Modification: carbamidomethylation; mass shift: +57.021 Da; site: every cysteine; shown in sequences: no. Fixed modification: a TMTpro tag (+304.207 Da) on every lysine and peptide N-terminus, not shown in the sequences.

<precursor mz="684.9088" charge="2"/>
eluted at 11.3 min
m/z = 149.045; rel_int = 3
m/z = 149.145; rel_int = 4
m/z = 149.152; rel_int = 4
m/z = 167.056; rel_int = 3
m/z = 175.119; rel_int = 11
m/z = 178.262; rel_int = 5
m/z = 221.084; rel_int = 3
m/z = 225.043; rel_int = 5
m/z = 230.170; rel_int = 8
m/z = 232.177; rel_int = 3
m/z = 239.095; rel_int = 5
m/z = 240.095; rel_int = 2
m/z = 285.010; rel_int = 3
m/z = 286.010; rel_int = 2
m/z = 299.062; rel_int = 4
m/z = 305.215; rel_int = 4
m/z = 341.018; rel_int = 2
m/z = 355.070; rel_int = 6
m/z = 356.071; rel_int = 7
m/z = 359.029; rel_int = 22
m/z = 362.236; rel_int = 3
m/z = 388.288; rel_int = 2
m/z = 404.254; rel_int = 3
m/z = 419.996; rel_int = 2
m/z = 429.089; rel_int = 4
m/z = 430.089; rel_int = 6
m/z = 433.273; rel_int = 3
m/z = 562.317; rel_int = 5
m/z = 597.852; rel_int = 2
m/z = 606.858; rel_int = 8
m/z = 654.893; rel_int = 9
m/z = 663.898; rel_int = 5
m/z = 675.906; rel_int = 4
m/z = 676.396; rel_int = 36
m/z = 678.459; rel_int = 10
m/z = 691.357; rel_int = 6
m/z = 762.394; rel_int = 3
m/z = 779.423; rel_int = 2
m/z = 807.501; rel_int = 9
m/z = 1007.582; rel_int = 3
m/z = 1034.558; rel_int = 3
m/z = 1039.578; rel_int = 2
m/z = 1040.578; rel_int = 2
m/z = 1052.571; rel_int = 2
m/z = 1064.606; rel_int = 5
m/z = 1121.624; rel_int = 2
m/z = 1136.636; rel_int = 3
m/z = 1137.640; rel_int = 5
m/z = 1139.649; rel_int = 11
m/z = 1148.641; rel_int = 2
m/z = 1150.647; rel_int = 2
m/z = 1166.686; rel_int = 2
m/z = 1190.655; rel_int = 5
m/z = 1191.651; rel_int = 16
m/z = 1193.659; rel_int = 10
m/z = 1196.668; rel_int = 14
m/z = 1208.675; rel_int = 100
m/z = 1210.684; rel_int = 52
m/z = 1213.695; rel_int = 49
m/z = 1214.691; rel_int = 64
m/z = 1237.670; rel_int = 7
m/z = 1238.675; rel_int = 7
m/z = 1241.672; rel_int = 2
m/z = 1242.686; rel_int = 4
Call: GAEEAKR
Reliability: firm, 99%
Modified residues: only the fixed ones
Elemental formula: C46[13C]14H103N13[15N]4O18
Monoisotopic mass: 1367.8018 Da
Precursor mass error: +0.9 ppm
Share of listed intensity explained: 17%
Cleavages seen: 6 of 6
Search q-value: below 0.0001
Taxon: Mus musculus
Stretches of unproven order: none
Ion assignments: 175.119 -> y1, 305.215 -> intact tag, 362.236 -> b1, 404.254 -> y4(2+), 433.273 -> b2, 562.317 -> b3, 597.852 -> b6(2+), 675.906 -> parent-18(2+), 676.396 -> parent-17(2+), 678.459 -> y3, 691.357 -> b4, 762.394 -> b5, 807.501 -> y4, 1007.582 -> y6

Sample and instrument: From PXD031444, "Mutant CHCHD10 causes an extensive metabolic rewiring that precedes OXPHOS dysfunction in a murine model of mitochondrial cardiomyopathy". Sample origin: Mus musculus. The sample: material: heart. The protease here was trypsin. Instrument: Orbitrap Fusion Lumos (fragmentation by HCD).